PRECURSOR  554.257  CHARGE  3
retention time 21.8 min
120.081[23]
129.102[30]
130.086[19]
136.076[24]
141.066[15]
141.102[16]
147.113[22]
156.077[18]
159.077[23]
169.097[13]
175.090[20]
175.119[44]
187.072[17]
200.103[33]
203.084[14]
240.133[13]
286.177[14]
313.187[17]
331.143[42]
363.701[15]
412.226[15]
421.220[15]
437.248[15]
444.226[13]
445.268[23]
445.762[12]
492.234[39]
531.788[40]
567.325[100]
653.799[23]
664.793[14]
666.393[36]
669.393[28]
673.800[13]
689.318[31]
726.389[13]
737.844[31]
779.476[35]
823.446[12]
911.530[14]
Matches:
* GEPAAAAAPEAGASPVEK with a calcium ion in place of two protons (+37.947 Da); the site is not settled	0.30
Precursor neutral mass: 1659.749 Da
Identified fragments:
120.081[23] <unknown>
129.102[30] <y1-H2O>
130.086[19] <y1-NH3>
136.076[24] <unknown>
141.066[15] <unknown>
141.102[16] <unknown>
147.113[22] <y1>
156.077[18] <unknown>
159.077[23] <a2>
169.097[13] <unknown>
175.090[20] <unknown>
175.119[44] <unknown>
187.072[17] <b2>
200.103[33] <unknown>
203.084[14] <unknown>
240.133[13] <unknown>
286.177[14] <unknown>
313.187[17] <unknown>
331.143[42] <unknown>
363.701[15] <unknown>
412.226[15] <unknown>
421.220[15] <unknown>
437.248[15] <unknown>
444.226[13] <unknown>
445.268[23] <unknown>
445.762[12] <unknown>
492.234[39] <y16(3+)>
531.788[40] <unknown>
567.325[100] <unknown>
653.799[23] <y14(2+)>
664.793[14] <unknown>
666.393[36] <unknown>
669.393[28] <unknown>
673.800[13] <unknown>
689.318[31] <y15(2+)>
726.389[13] <unknown>
737.844[31] <y16(2+)>
779.476[35] <unknown>
823.446[12] <unknown>
911.530[14] <unknown>

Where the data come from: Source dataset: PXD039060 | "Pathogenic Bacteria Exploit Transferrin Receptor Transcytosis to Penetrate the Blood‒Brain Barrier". Origin (species): Homo sapiens. Sample details: strain: HBMEC (human brain microvascular endothelial cells). Enzyme: trypsin. For these measurements the instrument was Q Exactive HF and fragmentation was done by HCD.